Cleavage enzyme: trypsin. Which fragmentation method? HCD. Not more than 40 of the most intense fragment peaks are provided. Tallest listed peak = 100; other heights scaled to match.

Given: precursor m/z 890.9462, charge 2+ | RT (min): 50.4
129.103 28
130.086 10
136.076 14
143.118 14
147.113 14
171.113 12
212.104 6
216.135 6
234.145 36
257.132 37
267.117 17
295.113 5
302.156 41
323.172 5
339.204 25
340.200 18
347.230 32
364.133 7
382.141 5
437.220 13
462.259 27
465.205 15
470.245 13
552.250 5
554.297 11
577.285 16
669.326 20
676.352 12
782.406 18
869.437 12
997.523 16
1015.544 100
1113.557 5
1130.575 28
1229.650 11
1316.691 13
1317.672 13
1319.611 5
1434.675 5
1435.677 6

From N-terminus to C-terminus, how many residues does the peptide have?
It has 16 residues.

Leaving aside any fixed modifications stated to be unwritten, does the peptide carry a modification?
Yes. What should be reported: deamidation on N7.

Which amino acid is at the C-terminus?
Lysine [K].

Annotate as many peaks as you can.
147.113 (y1); 234.145 (y2); 347.230 (y3); 462.259 (y4); 577.285 (y5); 676.352 (y6); 1015.544 (y9); 1130.575 (y10); 1229.650 (y11); 171.113 (b2); 302.156 (b3); 552.250 (b5); 1434.675 (b13); 129.103 (y1-H2O); 130.086 (y1-NH3); 216.135 (y2-H2O); 143.118 (a2); 212.104 (internal PN); 267.117 (internal MY-CO); 295.113 (internal MY); 340.200 (internal PNK); 364.133 (internal MYS-H2O); 382.141 (internal MYS); 554.297 (internal PNKVD); 669.326 (internal PNKVDD); 136.076 (Y immonium); 1435.677 (b13 13C)

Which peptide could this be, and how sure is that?
GLMYSVN(+0.98)PNKVDDLSK - very high, 98%

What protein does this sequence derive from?
Gastrokine-1 (GKN1, Q9NS71), residues 118 to 133.

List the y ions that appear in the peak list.
y1, y2, y3, y4, y5, y6, y9, y10 and y11.

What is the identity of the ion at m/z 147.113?
You are looking at y1 at m/z 147.113, which corresponds to the last residue (K), charge 1+.